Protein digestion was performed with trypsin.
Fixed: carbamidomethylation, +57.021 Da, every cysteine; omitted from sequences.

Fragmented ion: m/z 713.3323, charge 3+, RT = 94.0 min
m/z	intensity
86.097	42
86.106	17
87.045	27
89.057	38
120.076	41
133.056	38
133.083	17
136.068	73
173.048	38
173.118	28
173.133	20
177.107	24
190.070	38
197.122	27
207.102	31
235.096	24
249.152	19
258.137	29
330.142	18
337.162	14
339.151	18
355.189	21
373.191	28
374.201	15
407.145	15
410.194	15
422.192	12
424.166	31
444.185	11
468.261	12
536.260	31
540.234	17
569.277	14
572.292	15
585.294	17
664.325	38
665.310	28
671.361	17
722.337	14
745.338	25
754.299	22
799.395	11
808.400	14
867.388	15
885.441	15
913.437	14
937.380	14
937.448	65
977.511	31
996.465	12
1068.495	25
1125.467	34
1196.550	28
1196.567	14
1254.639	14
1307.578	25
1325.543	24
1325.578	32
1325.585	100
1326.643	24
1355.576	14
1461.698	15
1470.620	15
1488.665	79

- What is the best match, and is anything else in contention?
  * SIEEIVHEMQEYILSFGN (0.99)

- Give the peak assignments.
  b11 (1325.585), b12 (1488.665), b8 (937.448), imm(L/I) (86.097), y1 (133.056), b9 (1068.495), b11-H2O (1307.578), a2 (173.133), b6 (671.361), y4-NH3 (407.145), b12-H2O (1470.620), b5 (572.292), y3 (337.162), b7 (808.400), b10 (1196.567)

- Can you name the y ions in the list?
  y1 and y3.

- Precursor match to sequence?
  theoretical_mz=713.3419; error=-13.4 ppm.

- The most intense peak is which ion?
  m/z 1325.585 = b11; the first 11 residues (SIEEIVHEMQE), charge 1+.